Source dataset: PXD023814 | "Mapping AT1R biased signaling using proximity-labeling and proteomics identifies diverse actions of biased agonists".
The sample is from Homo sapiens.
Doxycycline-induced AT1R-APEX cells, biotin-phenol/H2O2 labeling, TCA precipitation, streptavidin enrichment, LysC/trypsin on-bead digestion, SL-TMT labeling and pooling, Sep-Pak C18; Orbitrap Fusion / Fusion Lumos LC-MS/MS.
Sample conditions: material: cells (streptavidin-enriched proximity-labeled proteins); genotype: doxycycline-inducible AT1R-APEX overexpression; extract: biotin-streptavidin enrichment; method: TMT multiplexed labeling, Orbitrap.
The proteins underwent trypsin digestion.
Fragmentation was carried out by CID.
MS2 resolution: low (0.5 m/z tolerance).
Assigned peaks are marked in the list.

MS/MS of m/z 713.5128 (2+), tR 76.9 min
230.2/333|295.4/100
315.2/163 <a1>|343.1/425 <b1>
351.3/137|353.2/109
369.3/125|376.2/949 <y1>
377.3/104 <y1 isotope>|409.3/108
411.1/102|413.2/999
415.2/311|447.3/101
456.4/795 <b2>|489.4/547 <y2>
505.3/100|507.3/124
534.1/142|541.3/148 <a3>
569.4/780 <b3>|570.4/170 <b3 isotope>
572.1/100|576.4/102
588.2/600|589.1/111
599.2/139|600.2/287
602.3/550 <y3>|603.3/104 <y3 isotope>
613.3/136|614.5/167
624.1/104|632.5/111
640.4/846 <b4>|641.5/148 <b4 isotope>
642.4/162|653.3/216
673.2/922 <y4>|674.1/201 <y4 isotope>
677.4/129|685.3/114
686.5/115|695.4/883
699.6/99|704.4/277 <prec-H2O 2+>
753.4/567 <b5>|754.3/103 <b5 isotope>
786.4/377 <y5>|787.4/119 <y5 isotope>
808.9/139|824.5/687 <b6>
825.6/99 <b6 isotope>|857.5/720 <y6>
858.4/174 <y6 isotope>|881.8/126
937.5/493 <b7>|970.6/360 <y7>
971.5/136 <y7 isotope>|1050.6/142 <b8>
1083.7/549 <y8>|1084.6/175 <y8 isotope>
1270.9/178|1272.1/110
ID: [+229.1629]-ILIAIALIK[+229.1629]
Posterior probability: 0.99
PTMs: a TMT 6/10/11-plex tag on the N-terminus and a TMT 6/10/11-plex tag on K9; Molecular formula: C64[13C]8H130N12[15N]2O14; Precursor mass error: +0.7 ppm; Explained intensity: 63%; Bond coverage: 8 of 8; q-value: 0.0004; Protein match: Choline transporter-like protein 2 (SLC44A2, Q8IWA5); Location: 340-348; Organism: Homo sapiens; Neutral mass: 1425.011 Da; Order not fixed by the main ion series: none